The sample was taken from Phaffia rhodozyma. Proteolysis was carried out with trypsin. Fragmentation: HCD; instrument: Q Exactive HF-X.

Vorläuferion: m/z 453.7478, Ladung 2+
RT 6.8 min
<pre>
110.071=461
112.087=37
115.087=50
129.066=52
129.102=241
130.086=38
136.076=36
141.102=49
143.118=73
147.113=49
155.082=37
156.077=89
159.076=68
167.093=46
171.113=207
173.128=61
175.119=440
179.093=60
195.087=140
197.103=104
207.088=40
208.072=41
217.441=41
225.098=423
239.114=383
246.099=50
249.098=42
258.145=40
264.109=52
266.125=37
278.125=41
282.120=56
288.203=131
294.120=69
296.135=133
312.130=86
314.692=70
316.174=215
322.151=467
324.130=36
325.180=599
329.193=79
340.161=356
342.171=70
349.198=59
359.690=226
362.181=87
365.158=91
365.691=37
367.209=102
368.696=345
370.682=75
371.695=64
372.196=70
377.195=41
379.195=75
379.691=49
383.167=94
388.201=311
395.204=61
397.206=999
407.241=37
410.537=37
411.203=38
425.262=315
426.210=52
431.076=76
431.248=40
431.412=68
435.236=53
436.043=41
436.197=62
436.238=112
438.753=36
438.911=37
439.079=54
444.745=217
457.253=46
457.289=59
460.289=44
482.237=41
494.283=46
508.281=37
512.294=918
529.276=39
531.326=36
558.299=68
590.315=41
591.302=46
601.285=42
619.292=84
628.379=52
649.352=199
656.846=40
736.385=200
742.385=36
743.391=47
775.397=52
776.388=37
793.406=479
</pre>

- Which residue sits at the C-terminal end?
  R, that is, arginine.

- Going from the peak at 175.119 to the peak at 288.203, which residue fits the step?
  The residue mass of leucine or isoleucine (L/I) is 113.084, which matches the gap of 113.084.

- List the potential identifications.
  IGSHSHIR (99%)

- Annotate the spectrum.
  397.206 -> y7++; 512.294 -> y4; 325.180 -> y5++; 793.406 -> y7; 110.071 -> immonium H; 175.119 -> y1; 225.098 -> internal SH; 368.696 -> y6++; 425.262 -> y3; 388.201 -> y7-H2O++; 359.690 -> y6-H2O++; 444.745 -> precursor-H2O++; 316.174 -> y5-H2O++; 171.113 -> b2; 736.385 -> y6; 649.352 -> y5; 288.203 -> y2; 197.103 -> internal SH-CO; 367.209 -> a4; 312.130 -> internal SHS; 619.292 -> b6; 143.118 -> a2; 294.120 -> internal SHS-H2O; 395.204 -> b4; 282.120 -> internal GSH; 775.397 -> y7-H2O; 264.109 -> internal GSH-H2O; 494.283 -> y4-H2O; 591.302 -> a6; 601.285 -> b6-H2O; 482.237 -> b5; 377.195 -> b4-H2O; 258.145 -> b3; 207.088 -> internal SH-H2O; 112.087 -> immonium R-NH3

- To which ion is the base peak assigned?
  Ion y7++ is the peak at m/z 397.206: the last 7 residues (GSHSHIR), charge 2+.